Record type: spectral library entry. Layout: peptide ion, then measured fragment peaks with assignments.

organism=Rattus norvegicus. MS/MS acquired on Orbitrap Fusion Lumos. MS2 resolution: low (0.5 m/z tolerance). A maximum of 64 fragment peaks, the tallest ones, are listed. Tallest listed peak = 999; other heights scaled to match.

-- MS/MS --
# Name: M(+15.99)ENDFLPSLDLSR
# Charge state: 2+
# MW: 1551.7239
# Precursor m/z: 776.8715
Ion m/z	INTENSITY	assignment
1277.57	47	y11+ 13C
1276.65	114	y11+
1163.61	43	y10+ 13C
1162.57	76	y10+
1048.57	84	y9+ 13C
1047.56	154	y9+
916.50	69
915.40	149
914.39	145
901.48	77	y8+ 13C
900.47	191	y8+
788.35	219	y7+ 13C
787.41	999	y7+
770.40	67	y7-NH3+
769.27	59
690.34	80	y6+
653.30	52	b5+
625.24	53	a5+
608.17	71
603.25	46	y5+
601.34	50
526.25	69
507.08	64	b4+ 13C
506.13	154	b4+
498.19	49
490.20	62	y4+
489.12	56
488.21	78	b4-H2O+
442.10	72
425.13	58
413.19	122
397.08	53
392.22	45
391.11	96	b3+
377.10	83
376.20	56	y3+ 13C
375.22	263	y3+
374.17	57	b3-NH3+
369.09	44
359.15	43
341.15	95
298.13	50
277.09	117	b2+
262.15	64	y2+
259.03	106	b2-H2O+
249.06	128	a2+
240.07	55
235.08	56
230.09	59
227.07	63
213.14	62
212.09	45
201.16	52
199.12	43
187.12	54
185.09	125
183.11	48
175.11	166	y1+
159.06	48
158.02	44
157.06	83	y1-H2O+
147.12	46
136.09	48
129.08	115
ID confidence: very high, 99%